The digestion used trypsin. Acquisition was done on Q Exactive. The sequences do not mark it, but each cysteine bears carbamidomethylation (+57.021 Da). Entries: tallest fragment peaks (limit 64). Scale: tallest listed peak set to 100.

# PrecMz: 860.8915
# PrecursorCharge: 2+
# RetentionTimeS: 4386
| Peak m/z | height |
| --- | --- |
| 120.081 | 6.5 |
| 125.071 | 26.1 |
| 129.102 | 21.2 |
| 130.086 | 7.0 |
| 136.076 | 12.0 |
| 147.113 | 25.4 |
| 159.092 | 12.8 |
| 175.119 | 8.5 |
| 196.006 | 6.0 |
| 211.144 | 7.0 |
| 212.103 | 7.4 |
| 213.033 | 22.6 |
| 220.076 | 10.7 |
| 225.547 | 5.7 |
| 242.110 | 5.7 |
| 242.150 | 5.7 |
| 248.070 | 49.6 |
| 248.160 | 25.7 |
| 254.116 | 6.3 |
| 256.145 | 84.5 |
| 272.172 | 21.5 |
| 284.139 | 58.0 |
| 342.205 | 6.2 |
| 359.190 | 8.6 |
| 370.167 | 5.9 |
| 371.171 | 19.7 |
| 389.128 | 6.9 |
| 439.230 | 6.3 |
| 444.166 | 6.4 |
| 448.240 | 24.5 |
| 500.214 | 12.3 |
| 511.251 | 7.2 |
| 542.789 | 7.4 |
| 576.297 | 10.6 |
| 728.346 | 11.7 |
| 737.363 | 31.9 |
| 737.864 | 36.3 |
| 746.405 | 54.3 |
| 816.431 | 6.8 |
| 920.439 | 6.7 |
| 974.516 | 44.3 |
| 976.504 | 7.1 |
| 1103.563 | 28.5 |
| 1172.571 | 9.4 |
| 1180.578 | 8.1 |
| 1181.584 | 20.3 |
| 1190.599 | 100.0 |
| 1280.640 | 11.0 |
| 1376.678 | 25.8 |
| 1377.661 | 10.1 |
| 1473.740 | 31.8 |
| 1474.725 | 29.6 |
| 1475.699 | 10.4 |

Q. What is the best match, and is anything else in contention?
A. SCPWSELDGLQAETK (90%)

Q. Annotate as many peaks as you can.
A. 1190.599 [y11] | 256.145 [internal PW-28] | 284.139 [internal PW] | 746.405 [y7] | 248.070 [b2] | 974.516 [y9] | 737.864 [y13(2+) M+1] | 737.363 [y13(2+)] | 1473.740 [y13] | 1103.563 [y10] | 1376.678 [y12] | 248.160 [y2] | 147.113 [y1] | 448.240 [y4] | 129.102 [y1-18] | 371.171 [internal PWS] | 159.092 [imm(W)] | 500.214 [internal PWSE] | 220.076 [a2] | 576.297 [y5] | 1172.571 [y11-18] | 359.190 [y3-18] | 130.086 [y1-17] | 242.150 [internal LQ]

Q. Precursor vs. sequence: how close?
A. The calculated m/z equals 860.8960; accordingly, the error equals -5.2 ppm.

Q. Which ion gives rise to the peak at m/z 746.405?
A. Ion: y7. m/z: 746.405. Corresponds to the last 7 residues (GLQAETK), charge 1+.

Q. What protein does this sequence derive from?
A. Methylenetetrahydrofolate reductase (A0A3Q7GLC6), residues 409 to 423.

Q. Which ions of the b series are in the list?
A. b2.